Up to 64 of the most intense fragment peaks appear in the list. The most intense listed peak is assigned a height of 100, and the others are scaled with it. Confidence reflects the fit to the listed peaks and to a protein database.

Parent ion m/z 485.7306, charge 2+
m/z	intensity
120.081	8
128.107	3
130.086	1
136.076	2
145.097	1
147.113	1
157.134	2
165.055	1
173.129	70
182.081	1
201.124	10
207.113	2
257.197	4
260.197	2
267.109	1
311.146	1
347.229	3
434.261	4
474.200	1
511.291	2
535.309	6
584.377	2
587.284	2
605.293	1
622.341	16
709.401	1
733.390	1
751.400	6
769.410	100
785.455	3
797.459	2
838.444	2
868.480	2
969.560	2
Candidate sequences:
  M[Oxidation]SNSTSSLK [fairly confident]
Formula: C37H67N11O17S; Monoisotopic mass: 969.4437 Da; Intensity explained: 13%; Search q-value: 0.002; Protein: NACHT, LRR and PYD domains-containing protein 1 (NLRP1, Q9C000); Organism: Homo sapiens; Residues whose order the peaks leave open: M1-N3
Assigned peaks:
| m/z | ion |
|---|---|
| 622.341 | y6+ |
| 535.309 | y5+ |
| 434.261 | y4+ |
| 347.229 | y3+ |
| 260.197 | y2+ |
| 130.086 | y1-NH3+ |
| 147.113 | y1+ |

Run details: The sample under study is from Homo sapiens. Frozen tumour tissue was homogenised and lysed in CHAPS. MHC I complexes were immunoprecipitated with W6/32, eluted with acid and peptides desalted on C18 stage tips. Runs used a nanoLC Aurora 25 cm C18 column with a 106 min gradient on an Orbitrap Ascend in DDA mode. Recorded for this sample: material: primary tumor tissue (colon); clinical group: colorectal adenocarcinoma; extract: HLA class I peptides (W6/32 immunoprecipitation). Take into account that no protease digestion was applied to these peptides. Acquisition instrument: Orbitrap Ascend.